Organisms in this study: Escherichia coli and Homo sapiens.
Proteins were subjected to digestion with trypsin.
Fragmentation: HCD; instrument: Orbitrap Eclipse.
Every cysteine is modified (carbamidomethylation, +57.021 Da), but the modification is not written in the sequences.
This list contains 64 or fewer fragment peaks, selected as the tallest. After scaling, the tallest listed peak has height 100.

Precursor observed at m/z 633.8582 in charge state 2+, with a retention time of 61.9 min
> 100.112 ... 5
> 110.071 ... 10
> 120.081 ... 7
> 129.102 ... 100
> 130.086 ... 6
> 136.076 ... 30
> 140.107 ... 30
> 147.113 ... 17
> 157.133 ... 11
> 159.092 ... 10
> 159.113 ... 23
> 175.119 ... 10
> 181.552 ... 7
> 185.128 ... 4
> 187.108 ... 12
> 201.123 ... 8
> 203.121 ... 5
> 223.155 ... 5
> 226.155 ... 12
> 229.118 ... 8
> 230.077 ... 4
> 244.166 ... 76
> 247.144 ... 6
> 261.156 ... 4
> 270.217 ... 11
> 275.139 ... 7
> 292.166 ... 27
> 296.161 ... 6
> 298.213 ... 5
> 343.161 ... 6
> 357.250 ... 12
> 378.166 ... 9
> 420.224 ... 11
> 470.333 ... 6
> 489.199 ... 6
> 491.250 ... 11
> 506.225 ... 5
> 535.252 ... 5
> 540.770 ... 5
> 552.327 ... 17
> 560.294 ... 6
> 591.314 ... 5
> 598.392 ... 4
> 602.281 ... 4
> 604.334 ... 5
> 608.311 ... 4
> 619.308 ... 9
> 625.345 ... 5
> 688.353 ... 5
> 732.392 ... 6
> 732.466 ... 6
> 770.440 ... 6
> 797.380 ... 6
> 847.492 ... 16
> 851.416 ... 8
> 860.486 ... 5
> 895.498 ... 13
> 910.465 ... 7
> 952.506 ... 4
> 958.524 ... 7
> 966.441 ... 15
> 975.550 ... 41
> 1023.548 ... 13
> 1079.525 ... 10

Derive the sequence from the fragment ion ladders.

Since the precursor at m/z 633.8582 has charge 2+, its neutral mass is 1265.702 Da.

From a start of water plus a proton (19.018), the y ions read from the C-terminal end:
y1 147.113: +128.095 = K
y2 244.166: +97.053 = P
y3 357.250: +113.084 = L/I
y4 470.333: +113.083 = L/I
y6 732.466: +262.133 = perhaps V + Y (order unknown)
y7 847.492: +115.026 = D
y8 975.550: +128.058 = Q
From the final y ion to the full peptide (MH+): 291.16 = perhaps K + Y (order unknown)

b series, read from the N-terminus, starting from a proton (1.007):
b2 292.166: +291.159 = perhaps K + Y (order unknown)
b3 420.224: +128.058 = Q
b4 535.252: +115.028 = D
b6 797.380: +262.128 = perhaps V + Y (order unknown)
b7 910.465: +113.085 = L/I
b8 1023.548: +113.083 = L/I
Subtracting water and the last b ion from MH+: 225.15 = perhaps K + P (order unknown)

Reading, N- to C-terminus: [291.159]QD[262.128]LLPK (unresolved stretches are given as masses). L = Leu or Ile.

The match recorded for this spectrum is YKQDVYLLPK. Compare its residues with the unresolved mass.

The gap of 291.159 is YK, calculated 291.158.
The gap of 262.128 is VY, calculated 262.132.
Total: 1265.702 Da calculated, 1265.702 Da from the precursor.

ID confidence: 99%
Matched peaks:
mz,ion
147.11,y1
244.17,y2
357.25,y3
470.33,y4
732.47,y6
847.49,y7
975.55,y8
552.33,y9^2
292.17,b2
420.22,b3
535.25,b4
797.38,b6
910.47,b7
1023.55,b8
129.10,y1-H2O
130.09,y1-NH3
226.16,y2-H2O
958.52,y8-NH3
275.14,b2-NH3
625.35,parent-NH3^2
343.16,int(QDV)
378.17,int(DVY)
491.25,int(DVYL)
506.23,int(QDVY)
136.08,imm. Y